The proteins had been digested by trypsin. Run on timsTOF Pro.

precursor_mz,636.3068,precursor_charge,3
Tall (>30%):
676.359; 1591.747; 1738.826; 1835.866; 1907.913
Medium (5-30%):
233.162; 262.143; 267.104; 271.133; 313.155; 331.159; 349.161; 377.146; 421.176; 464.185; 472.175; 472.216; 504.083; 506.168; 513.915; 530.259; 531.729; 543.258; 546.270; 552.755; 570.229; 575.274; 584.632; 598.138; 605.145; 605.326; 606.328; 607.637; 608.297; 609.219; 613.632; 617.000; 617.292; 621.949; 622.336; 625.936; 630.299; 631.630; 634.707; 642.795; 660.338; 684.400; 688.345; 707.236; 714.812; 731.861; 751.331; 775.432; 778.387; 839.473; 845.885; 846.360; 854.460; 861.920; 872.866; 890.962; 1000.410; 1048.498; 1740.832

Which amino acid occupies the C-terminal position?
The residue is lysine (K).

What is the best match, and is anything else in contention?
APFESGVC(+57.02)FHVATNKDK
Probability: 99%
Also possible: n/a

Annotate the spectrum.
1835.87 (y16); 1738.83 (y15); 1591.75 (y14); 676.36 (y6); 775.43 (y7); 731.86 (y13 2+); 688.35 (y12 2+); 617.29 (int. PFESGV); 642.80 (b12-H2O 2+); 605.33 (y5); 262.14 (y2)

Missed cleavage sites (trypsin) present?
Missed cleavages: 1; C-terminal to K15.

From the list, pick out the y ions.
y2, y5, y6, y7, y12, y13, y14, y15 and y16.